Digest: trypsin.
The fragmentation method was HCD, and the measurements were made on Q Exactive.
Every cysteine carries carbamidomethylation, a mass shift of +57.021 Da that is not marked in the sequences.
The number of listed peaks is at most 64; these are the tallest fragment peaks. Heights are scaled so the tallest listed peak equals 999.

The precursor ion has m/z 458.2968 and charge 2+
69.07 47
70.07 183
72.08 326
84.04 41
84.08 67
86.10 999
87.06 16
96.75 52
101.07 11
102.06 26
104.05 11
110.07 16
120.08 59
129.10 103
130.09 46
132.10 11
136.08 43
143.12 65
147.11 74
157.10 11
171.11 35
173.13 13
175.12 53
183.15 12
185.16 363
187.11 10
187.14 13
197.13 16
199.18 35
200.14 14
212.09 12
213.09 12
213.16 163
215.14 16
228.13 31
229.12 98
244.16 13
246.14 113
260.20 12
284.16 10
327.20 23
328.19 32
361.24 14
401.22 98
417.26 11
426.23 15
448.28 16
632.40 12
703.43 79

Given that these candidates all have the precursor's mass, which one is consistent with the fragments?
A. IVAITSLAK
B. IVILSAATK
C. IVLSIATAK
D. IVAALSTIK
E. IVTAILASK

Final answer: D, IVAALSTIK. Matched b and y ions stand at 4 for A, 3 for B, 3 for C, 7 for D and 3 for E.

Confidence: 0.99
Peak identities:
ion	m/z
immonium V	72.08
immonium K-NH3	84.08
immonium L/I	86.10
y1-H2O	129.10
y1-NH3	130.09
internal VA-CO	143.12
y1	147.11
internal VA	171.11
a2	185.16
internal TI-CO	187.14
internal TI-H2O	197.13
b2	213.16
internal TI	215.14
y2	260.20
y3	361.24
y4	448.28
y6	632.40
y7	703.43